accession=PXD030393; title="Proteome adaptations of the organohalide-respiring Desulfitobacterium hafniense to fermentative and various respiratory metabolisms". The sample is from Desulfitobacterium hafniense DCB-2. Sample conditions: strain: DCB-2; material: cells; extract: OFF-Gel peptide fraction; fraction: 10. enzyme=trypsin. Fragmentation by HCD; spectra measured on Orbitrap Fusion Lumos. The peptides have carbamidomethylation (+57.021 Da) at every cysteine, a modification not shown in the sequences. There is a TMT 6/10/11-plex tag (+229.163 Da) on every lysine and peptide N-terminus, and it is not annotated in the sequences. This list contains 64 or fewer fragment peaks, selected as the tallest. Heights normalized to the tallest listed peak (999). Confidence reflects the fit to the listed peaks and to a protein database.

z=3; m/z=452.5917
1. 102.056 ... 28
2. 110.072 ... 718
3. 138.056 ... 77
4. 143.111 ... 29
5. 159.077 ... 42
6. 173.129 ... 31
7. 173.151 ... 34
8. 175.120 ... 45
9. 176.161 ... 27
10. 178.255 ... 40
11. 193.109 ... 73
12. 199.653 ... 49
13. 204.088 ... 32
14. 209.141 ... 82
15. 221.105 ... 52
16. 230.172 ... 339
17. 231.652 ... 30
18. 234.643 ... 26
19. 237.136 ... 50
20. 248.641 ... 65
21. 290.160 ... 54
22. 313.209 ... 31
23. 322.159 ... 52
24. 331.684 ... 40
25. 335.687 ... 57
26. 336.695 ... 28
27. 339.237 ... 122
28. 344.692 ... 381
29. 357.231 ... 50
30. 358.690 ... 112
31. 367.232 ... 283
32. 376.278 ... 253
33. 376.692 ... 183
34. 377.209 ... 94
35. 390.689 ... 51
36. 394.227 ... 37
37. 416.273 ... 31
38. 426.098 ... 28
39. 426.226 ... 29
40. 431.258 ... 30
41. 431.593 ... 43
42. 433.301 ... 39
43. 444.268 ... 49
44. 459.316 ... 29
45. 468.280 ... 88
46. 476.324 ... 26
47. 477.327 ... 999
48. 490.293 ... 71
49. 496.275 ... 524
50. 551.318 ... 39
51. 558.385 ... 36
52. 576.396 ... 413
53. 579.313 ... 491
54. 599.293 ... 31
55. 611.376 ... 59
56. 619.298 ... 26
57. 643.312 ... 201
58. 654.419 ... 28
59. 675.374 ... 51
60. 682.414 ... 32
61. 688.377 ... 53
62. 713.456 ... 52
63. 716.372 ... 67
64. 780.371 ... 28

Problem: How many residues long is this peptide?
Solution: Residues: 7.

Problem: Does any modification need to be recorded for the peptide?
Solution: Yes, report oxidation on M3.

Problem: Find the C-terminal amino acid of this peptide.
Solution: Lysine [K].

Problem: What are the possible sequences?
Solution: HEM(ox)HVTK
Confidence: 99%

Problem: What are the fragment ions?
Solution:
- immonium E, 102.056
- immonium H, 110.072
- int HV-CO, 209.141
- intact tag, 230.172
- int HV, 237.136
- b2^2, 248.641
- b3^2, 322.159
- a1, 339.237
- y4^2, 357.231
- b1, 367.232
- y1, 376.278
- b4^2, 390.689
- prec-CH4SO^3, 431.258
- prec-CH4SO^3+i, 431.593
- y2-H2O, 459.316
- a2, 468.280
- y2, 477.327
- b2, 496.275
- y3-H2O, 558.385
- y3, 576.396
- b3-CH4SO, 579.313
- b3, 643.312
- y4, 713.456
- b4-CH4SO, 716.372
- b4, 780.371

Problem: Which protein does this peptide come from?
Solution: DUF2089 domain-containing protein (Dhaf_1086, B8FZS2), residues 14 to 20.

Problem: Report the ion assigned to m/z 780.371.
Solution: Identity of m/z 780.371: b4 - the first 4 residues (HEMH), charge 1+.

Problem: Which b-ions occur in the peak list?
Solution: b1, b2, b3 and b4.